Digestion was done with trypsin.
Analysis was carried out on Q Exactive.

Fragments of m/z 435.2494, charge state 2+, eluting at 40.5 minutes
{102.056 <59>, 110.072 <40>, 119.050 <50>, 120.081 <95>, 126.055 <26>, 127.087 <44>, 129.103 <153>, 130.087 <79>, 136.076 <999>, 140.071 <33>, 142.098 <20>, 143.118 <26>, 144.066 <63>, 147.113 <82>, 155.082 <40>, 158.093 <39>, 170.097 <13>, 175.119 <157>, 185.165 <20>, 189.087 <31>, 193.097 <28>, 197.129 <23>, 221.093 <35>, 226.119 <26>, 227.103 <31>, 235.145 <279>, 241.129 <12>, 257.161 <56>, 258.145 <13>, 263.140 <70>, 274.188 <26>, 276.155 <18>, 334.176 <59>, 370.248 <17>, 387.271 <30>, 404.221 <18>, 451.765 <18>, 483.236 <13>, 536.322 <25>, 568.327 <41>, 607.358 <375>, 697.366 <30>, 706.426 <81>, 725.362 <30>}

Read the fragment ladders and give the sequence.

The neutral mass is 868.484 Da for the 2+ precursor at m/z 435.2494.

The y series is read from the C-terminus and starts from water plus a proton (19.018):
y1 175.119: +156.101 = R
y2 274.188: +99.069 = V
y3 387.271: +113.083 = L/I
y5 607.358: +220.087 = perhaps G + Y (order unknown)
y6 706.426: +99.068 = V
From the final y ion to the full peptide (MH+): 163.07 = Y

Partial sequence: YV<220.087>LVR. Mass does not tell L from I, so L stands for either.

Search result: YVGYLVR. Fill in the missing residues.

Gap 220.087 -> GY (220.085)
The whole peptide comes to 868.481 Da, against 868.484 measured.

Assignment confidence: confident
Peaks accounted for:
y(1) +R 175.119
y(2) +V 274.188
y(3) +L 387.271
y(5) +GY 607.358
y(6) +V 706.426
b(2) +YV 263.140
y(1)-NH3 158.093
y(2)-NH3 257.161
y(3)-NH3 370.248
a(2) 235.145
internal GY-CO 193.097
internal GY 221.093
internal GYL 334.176
imm Y 136.076